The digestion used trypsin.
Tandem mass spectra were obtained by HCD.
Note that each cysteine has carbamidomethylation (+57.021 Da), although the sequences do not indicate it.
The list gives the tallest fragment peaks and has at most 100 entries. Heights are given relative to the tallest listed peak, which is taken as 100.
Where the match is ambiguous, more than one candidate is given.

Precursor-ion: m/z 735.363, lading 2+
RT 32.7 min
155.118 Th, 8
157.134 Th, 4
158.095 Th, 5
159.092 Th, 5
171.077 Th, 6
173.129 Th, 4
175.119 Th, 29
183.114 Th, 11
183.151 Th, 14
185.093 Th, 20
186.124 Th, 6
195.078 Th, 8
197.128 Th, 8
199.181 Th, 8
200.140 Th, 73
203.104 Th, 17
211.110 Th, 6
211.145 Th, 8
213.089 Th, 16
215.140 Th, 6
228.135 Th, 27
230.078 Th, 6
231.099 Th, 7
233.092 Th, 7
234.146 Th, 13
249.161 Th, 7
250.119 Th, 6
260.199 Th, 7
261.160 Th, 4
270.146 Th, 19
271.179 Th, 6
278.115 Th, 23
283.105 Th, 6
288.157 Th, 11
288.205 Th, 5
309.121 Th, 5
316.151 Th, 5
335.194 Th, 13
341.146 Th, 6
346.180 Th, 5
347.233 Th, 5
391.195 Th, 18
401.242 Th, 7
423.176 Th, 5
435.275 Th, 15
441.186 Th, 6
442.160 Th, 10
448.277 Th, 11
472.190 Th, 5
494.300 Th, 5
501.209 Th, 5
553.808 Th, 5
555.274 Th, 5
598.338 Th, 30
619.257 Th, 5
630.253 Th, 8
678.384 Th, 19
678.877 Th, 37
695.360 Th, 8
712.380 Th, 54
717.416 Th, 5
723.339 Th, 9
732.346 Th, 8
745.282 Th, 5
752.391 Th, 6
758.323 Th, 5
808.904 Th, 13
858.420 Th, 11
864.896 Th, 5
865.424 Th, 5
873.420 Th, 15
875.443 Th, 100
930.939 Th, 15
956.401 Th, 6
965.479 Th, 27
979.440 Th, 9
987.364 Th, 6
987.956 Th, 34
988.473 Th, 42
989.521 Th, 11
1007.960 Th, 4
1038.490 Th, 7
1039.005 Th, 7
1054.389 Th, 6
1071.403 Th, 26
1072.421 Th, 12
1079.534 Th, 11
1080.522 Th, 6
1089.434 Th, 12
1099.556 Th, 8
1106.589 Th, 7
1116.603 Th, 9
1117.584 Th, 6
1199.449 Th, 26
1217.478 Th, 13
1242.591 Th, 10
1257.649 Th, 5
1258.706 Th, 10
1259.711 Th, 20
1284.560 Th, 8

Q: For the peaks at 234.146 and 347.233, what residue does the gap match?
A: For a gap of 113.087, the match is leucine or isoleucine (L/I), with residue mass 113.084.

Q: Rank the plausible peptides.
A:
1. NLYNPENMFISK	very high, 98%

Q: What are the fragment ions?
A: y2 (234.146), y3 (347.233), y4 (494.300), y8 (965.479), y9 (1079.534), y10 (1242.591), b2 (228.135), b3 (391.195), b2-NH3 (211.110), a2 (200.140)
Further peaks fit a co-eluting peptide: ETNDENRDDQIYNYFLR, charge 3, m/z 735.67; its peaks: y1 (175.119), b2 (231.099), y2 (288.205), y3 (435.275), y4 (598.338), y5 (712.380), y6 (875.443), b10 (1217.478)